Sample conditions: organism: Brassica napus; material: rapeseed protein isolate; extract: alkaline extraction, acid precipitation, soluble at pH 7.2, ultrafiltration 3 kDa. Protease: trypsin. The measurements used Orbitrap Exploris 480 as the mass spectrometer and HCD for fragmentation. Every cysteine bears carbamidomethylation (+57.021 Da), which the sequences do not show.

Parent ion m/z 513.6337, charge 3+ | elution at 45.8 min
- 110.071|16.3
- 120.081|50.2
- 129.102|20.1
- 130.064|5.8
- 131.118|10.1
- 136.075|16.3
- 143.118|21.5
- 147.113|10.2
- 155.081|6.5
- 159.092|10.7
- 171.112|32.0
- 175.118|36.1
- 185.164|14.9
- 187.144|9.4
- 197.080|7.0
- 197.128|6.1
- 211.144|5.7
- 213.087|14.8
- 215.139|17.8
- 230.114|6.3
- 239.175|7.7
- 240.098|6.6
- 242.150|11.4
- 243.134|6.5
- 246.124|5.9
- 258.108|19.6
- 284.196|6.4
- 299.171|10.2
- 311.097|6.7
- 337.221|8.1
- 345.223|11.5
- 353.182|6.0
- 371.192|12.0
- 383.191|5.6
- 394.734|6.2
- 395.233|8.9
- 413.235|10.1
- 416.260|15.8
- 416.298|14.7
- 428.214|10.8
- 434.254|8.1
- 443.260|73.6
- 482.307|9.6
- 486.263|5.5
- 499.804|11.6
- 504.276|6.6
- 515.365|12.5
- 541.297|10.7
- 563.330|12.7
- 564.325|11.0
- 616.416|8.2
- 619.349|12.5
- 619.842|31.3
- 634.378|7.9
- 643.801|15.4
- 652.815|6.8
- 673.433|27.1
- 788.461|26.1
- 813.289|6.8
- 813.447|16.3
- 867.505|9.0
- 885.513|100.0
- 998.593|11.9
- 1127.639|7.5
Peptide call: LGLQELPDGTVIKR (99%)
Mass error: -2.3 ppm | Share of listed intensity explained: 65% | Cleavages seen: 11 of 13 | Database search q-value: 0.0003 | Precursor neutral mass: 1537.879 Da | Stretches of unproven order: L1-G2, I12-K13
Ions assigned: y8 = 885.51, y8++ = 443.26, y1 = 175.12, b2 = 171.11, y11-NH3++ = 619.84, y6 = 673.43, y7 = 788.46, a2 = 143.12, internal QE = 258.11, internal EL-CO = 215.14, internal PD = 213.09, y3 = 416.30, y11-H2O++ = 619.35, y4 = 515.37, internal LQE = 371.19, y9 = 998.59, y9++ = 499.80, internal LQ = 242.15, y10++ = 564.33, internal GLQE = 428.21, b5 = 541.30, internal GLQ = 299.17, y8-H2O = 867.51, y5 = 616.42, y6++ = 337.22, y8-H2O++ = 434.25, y10 = 1127.64, internal QE-H2O = 240.10, internal EL = 243.13, b3 = 284.20, internal QE-CO = 230.11, y7++ = 394.73, internal LQE-H2O = 353.18, internal LP = 211.14, internal LPDG = 383.19